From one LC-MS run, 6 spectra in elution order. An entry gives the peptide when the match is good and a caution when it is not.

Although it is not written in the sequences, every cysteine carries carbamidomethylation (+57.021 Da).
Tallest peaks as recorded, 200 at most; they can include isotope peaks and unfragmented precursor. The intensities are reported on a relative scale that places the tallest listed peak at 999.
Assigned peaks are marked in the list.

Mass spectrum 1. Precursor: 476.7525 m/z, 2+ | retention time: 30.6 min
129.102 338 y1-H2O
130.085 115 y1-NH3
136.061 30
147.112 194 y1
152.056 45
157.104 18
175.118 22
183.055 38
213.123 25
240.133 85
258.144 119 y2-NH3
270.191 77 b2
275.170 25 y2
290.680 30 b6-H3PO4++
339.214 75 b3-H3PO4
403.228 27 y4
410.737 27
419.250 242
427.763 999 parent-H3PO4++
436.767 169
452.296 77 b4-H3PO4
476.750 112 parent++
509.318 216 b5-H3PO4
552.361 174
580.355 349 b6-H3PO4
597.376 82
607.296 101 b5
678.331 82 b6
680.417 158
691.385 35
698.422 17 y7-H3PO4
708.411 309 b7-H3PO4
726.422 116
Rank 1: RLS[+79.9663]LGAQK
Match confidence: 99%
PTMs: phosphorylation on S3; Source protein: SH2 domain-containing protein 4A (SH2D4A, Q9H788); Protein positions: 259-266

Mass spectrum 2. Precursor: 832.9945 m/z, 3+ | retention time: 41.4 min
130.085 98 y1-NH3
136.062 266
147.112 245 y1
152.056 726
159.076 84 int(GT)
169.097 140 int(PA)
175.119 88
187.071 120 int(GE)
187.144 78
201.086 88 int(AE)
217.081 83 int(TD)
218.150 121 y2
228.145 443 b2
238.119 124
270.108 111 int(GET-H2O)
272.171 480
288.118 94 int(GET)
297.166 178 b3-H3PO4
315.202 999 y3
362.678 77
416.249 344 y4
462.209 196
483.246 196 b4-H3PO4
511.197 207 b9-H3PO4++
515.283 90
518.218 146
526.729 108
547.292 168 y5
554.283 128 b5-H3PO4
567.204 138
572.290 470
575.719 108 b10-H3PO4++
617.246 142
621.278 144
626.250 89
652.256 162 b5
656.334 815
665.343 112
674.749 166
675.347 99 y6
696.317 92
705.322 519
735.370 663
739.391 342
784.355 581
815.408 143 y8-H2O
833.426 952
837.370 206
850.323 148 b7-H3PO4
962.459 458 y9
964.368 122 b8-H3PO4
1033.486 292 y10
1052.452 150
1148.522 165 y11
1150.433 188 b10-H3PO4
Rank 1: RAS[+79.9663]WAS[+79.9663]ENGETDAEGTQMTPAK
Match confidence: 99%
PTMs: phosphorylation on S3 and phosphorylation on S6; Source protein: General transcription factor 3C polypeptide 1 (GTF3C1, Q12789); Protein positions: 1863-1884

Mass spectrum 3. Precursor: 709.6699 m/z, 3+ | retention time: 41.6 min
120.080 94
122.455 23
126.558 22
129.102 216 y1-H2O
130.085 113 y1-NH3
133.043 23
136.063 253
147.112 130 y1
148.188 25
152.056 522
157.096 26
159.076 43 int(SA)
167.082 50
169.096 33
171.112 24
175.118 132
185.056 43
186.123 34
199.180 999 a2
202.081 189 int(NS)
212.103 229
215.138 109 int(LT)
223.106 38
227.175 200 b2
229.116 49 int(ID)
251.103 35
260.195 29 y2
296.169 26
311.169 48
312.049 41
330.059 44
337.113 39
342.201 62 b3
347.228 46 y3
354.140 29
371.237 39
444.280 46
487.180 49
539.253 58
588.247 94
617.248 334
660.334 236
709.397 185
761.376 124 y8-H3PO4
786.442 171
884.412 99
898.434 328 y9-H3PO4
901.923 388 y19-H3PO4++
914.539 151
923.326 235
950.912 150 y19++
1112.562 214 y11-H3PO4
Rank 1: LIDSSGSASVLTHSS[+79.9663]SGNSLK
Match confidence: 30%
Runners-up: LIDSSGSASVLTHSSS[+79.9663]GNSLK [30%]; LIDSSGSASVLTHS[+79.9663]SSGNSLK [25%]
Positional isomers that this scan does not fully resolve.
Source protein: Oxysterol-binding protein-related protein 9 (OSBPL9, Q96SU4); Protein positions: 311-331

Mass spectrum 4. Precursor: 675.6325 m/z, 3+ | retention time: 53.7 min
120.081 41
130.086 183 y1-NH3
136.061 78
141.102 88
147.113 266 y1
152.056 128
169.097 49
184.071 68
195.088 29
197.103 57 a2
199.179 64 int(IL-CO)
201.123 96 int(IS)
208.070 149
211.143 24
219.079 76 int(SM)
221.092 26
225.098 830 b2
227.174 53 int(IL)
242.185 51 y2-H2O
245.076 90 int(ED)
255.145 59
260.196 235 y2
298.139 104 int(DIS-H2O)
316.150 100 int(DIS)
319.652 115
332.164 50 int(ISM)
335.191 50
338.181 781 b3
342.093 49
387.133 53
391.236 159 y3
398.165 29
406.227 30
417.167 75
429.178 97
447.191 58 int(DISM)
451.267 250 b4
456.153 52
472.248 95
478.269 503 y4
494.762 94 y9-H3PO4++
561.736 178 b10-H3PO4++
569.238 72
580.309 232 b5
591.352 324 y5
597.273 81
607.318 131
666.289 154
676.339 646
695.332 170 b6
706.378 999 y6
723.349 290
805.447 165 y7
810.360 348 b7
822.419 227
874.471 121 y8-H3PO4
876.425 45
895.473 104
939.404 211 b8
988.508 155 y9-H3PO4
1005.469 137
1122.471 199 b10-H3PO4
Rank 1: SHILEDDENS[+79.9663]VDISMLK
Match confidence: 99%
PTMs: phosphorylation on S10; Source protein: WD repeat and HMG-box DNA-binding protein 1 (WDHD1, O75717); Protein positions: 374-390

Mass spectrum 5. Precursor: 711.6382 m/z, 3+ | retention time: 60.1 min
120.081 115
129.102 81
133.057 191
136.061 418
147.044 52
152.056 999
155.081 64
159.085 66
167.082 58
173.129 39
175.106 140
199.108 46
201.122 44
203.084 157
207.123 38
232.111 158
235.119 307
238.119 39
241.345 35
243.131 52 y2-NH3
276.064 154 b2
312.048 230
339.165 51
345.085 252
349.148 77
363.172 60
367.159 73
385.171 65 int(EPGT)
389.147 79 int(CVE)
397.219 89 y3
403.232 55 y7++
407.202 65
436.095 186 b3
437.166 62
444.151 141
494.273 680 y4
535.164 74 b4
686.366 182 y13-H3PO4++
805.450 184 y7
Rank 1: DCCVEPGTELS[+79.9663]PTLPHQL
Match confidence: 85%
Runners-up: something unlisted [15%]
PTMs: phosphorylation on S11; Source protein: Calcium/calmodulin-dependent protein kinase type 1 (CAMK1, Q14012); Protein positions: 353-370

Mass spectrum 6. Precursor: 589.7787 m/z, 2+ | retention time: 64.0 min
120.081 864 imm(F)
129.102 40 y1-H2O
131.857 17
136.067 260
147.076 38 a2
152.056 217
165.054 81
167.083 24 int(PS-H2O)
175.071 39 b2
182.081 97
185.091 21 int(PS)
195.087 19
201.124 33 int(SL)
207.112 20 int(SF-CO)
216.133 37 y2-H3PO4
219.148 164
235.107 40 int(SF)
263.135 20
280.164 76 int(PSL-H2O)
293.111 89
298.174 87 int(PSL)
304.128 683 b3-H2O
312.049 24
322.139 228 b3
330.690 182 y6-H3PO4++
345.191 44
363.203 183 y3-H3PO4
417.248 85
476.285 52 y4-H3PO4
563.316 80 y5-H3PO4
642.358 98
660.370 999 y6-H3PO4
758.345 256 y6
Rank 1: SSFVPSLFS[+79.9663]K
Match confidence: 98%
PTMs: phosphorylation on S9; Source protein: Caspase-7 (CASP7, P55210); Protein positions: 29-38

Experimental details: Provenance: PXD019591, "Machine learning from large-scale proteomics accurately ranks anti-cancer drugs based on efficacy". The sample under study is from Homo sapiens. Conditions of this sample: material: cancer cell line. Enzyme: trypsin. Instrument: Q Exactive Plus.